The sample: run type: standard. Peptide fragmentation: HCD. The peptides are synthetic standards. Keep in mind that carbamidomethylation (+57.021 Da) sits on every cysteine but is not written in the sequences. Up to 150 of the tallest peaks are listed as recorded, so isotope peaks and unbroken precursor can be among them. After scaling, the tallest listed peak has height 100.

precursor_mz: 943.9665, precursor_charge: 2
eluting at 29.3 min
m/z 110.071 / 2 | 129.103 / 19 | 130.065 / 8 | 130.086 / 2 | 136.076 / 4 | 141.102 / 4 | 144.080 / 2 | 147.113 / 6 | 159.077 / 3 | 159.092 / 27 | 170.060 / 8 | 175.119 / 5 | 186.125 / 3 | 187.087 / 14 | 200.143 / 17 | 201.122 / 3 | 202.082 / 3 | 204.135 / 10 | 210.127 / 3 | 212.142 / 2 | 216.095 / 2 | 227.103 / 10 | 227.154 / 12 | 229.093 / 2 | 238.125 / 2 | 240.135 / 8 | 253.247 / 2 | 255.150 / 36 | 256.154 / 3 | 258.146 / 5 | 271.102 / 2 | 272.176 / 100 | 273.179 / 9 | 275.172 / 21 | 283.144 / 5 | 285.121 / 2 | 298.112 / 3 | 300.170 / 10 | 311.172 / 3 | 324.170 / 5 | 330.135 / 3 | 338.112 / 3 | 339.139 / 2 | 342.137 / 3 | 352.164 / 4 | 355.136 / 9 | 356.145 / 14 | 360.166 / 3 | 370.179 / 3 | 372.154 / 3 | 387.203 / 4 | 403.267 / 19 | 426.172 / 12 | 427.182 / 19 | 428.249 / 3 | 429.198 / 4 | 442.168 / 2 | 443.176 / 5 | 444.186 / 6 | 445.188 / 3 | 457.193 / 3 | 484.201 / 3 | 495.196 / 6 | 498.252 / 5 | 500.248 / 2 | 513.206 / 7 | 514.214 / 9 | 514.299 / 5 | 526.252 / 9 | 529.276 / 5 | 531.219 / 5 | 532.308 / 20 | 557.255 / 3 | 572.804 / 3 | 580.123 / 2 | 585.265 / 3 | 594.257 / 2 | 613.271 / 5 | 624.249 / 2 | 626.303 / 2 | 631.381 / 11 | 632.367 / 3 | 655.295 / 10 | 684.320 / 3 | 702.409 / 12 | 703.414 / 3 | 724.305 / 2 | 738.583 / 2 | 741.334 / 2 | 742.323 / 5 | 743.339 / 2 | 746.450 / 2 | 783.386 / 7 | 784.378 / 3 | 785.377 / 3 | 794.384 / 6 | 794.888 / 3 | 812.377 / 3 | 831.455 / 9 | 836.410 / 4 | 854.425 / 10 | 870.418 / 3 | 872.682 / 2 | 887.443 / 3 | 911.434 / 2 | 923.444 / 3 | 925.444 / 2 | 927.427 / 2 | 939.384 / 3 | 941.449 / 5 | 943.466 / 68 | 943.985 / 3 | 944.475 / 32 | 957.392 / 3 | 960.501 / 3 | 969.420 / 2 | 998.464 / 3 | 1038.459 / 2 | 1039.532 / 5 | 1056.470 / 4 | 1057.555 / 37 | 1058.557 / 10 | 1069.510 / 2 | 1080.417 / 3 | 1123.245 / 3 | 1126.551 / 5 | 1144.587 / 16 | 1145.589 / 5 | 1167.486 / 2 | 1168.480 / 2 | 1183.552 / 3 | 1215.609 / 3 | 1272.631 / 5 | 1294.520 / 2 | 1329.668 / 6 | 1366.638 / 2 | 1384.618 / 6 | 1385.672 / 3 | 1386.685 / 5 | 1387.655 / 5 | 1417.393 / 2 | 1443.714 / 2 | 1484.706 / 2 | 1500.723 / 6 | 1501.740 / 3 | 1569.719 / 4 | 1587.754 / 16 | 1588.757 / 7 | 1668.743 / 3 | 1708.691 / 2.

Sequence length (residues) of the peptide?
Residue count: 20.

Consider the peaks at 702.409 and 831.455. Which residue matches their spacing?
Here the gap is 129.046, a match for glutamate (E) with its residue mass of 129.043.

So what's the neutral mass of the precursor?
Result 1885.918 Da; calc: (m/z − 1.00728) × 2.

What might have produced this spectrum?
WISGGGGGASPEEAVEKAGK (99%)

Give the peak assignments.
- 147.113: y1 +K
- 204.135: y2 +G
- 275.172: y3 +A
- 403.267: y4 +K
- 532.308: y5 +E
- 631.381: y6 +V
- 702.409: y7 +A
- 831.455: y8 +E
- 960.501: y9 +E
- 1057.555: y10 +P
- 529.276: y10^2
- 1144.587: y11 +S
- 572.804: y11^2
- 1215.609: y12 +A
- 1272.631: y13 +G
- 1329.668: y14 +G
- 1386.685: y15 +G
- 1443.714: y16 +G
- 1500.723: y17 +G
- 1587.754: y18 +S
- 794.384: y18^2
- 300.170: b2 +WI
- 387.203: b3 +S
- 743.339: b9
- 927.427: b11 +SP
- 1056.470: b12 +E
- 129.103: y1-H2O
- 130.086: y1-NH3
- 186.125: y2-H2O
- 258.146: y3-NH3
- 514.299: y5-H2O
- 1039.532: y10-H2O
- 812.377: b10-H2O
- 1038.459: b12-H2O
- 1167.486: b13-H2O
- 272.176: a2
- 159.077: internal AS
- 201.122: internal IS
- 202.082: internal SGG
- 227.103: internal PE
- 229.093: internal GGGG
- 356.145: internal PEE
- 427.182: internal PEEA
- 428.249: internal AVEK
- 429.198: internal EEAV
- 443.176: internal SPEE
- 526.252: internal PEEAV
- 655.295: internal PEEAVE
- 159.092: imm. W
- 273.179: a2+i
- 703.414: y7+i
- 794.888: y18^2+i
- 1058.557: y10+i
- 1145.589: y11+i
- 1168.480: b13-H2O+i
- 1588.757: y18+i

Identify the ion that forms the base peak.
The peak at m/z 272.176 is a2: the first 2 residues (WI), charge 1+, minus CO.

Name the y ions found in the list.
y1, y2, y3, y4, y5, y6, y7, y8, y9, y10, y11, y12, y13, y14, y15, y16, y17 and y18.

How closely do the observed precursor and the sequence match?
The error is +0.8 ppm relative to the theoretical m/z of 943.9658.

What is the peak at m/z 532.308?
The peak at m/z 532.308 is assigned to y5, which represents the last 5 residues (EKAGK), charge 1+.